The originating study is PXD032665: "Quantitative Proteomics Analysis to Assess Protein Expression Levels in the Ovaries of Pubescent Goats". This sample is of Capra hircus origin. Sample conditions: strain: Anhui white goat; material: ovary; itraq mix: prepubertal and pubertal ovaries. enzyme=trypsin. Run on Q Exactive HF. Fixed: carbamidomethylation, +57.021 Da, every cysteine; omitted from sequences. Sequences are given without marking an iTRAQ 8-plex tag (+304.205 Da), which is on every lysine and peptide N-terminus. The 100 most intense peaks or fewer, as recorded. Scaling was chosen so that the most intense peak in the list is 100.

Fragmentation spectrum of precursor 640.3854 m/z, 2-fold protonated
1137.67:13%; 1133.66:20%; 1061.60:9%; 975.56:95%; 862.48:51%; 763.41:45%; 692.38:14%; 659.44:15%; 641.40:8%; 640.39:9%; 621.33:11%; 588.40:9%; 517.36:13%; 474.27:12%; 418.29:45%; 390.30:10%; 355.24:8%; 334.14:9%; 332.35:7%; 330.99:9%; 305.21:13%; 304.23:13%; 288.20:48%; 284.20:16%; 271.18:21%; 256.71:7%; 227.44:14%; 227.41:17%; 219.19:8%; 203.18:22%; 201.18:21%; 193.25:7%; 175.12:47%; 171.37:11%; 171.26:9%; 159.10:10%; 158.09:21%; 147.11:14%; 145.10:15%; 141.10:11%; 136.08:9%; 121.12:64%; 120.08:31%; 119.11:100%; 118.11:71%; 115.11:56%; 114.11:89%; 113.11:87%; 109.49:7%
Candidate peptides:
#1 LVAAFGELR (0.99)
Explained intensity: 68% | Neutral mass: 1278.756 Da | Order not fixed by the main ion series: G6-E7
Identified fragments:
  175.12 y(1)+
  288.20 y(2)+
  474.27 y(4)+
  621.33 y(5)+
  692.38 y(6)+
  763.41 y(7)+
  862.48 y(8)+
  418.29 b(1)+
  517.36 b(2)+
  588.40 b(3)+
  659.44 b(4)+
  158.09 y(1)-NH3+
  271.18 y(2)-NH3+
  390.30 a(1)+
  640.39 precursor++
  334.14 internal FGE
  305.21 cleaved tag
  113.11 reporter ion
  114.11 reporter ion
  115.11 reporter ion
  118.11 reporter ion
  119.11 reporter ion
  121.12 reporter ion